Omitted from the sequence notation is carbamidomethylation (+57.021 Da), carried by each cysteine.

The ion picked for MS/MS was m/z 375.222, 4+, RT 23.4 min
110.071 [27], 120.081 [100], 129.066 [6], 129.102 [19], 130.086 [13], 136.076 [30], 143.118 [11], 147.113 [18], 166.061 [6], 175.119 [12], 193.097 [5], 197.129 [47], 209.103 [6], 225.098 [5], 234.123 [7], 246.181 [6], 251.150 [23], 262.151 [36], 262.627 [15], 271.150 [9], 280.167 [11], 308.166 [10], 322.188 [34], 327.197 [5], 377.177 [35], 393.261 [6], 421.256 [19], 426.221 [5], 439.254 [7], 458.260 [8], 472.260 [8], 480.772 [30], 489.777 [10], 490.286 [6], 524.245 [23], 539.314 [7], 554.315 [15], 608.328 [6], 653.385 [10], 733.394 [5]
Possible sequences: {"LHAVVET(-h2o)LVNHRK": "65%", "LHAVVE(-h2o)TLVNHRK": "25%"}
Neutral mass: 1496.859 Da
Ion assignments (first sequence): b3 at 322.188, y8-18^2+ at 480.772, H immonium at 110.071, b2 at 251.150, y1-18 at 129.102, b4 at 421.256, y1 at 147.113, y4 at 554.315, y1-17 at 130.086, y5 at 653.385, y8^2+ at 489.777, y9^2+ at 539.314, a4 at 393.261, y5^2+ at 327.197

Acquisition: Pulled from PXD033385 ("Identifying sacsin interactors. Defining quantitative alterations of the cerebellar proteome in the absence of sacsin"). Species listed for the study: Homo sapiens and Mus musculus. Experimental condition: strain: C57BL/6; material: cerebellum; genotype: wild type; extract: whole tissue lysate (8 M urea); method: Orbitrap Exploris 480. Digestion was done with trypsin. Fragmentation = HCD.